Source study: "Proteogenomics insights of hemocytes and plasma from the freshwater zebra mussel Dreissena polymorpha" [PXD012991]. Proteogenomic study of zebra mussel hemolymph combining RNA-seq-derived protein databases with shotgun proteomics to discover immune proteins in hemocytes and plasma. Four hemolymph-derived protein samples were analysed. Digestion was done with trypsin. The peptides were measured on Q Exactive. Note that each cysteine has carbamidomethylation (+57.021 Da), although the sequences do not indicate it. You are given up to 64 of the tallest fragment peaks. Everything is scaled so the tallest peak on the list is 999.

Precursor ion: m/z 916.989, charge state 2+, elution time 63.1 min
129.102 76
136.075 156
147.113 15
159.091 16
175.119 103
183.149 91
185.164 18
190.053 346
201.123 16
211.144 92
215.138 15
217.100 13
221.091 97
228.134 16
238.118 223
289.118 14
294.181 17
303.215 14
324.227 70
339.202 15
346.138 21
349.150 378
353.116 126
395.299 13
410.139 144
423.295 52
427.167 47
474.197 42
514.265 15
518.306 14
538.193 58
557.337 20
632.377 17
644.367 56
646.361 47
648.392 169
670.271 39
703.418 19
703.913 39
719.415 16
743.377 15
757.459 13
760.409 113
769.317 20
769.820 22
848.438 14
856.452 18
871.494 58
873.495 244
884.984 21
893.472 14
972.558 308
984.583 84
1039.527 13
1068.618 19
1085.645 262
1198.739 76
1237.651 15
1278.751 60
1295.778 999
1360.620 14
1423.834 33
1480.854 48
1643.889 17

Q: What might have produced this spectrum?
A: (+42.01)-M(+15.99)YGQPIIVLNQNTKR (0.99)

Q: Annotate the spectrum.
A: y11 1295.78 | int(YGQ) 349.15 | b1 190.05 | y8 972.56 | y9 1085.65 | y7 873.50 | y11 2+ 648.39 | immonium Y 136.08 | b3 410.14 | b2 353.12 | y6 760.41 | y1 175.12 | int(YG) 221.09 | int(PI) 211.14 | int(PI-CO) 183.15 | y10 1198.74 | int(PII) 324.23 | y11-NH3 1278.75 | b4 538.19 | int(PIIV) 423.30 | y13 1480.85 | y5 646.36 | b4-CH4SO 474.20 | y12-NH3 2+ 703.91 | y12 1423.83 | parent-CH4SO 2+ 884.98 | b3-CH4SO 346.14 | y9-NH3 1068.62 | y12-H2O 2+ 703.42 | y7-NH3 856.45 | int(LN) 228.13 | y6-NH3 743.38 | int(QPI) 339.20 | b2-CH4SO 289.12 | y4 518.31 | y2 303.22

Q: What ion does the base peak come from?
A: What appears at m/z 1295.778 is y11, namely the last 11 residues (PIIVLNQNTKR), charge 1+.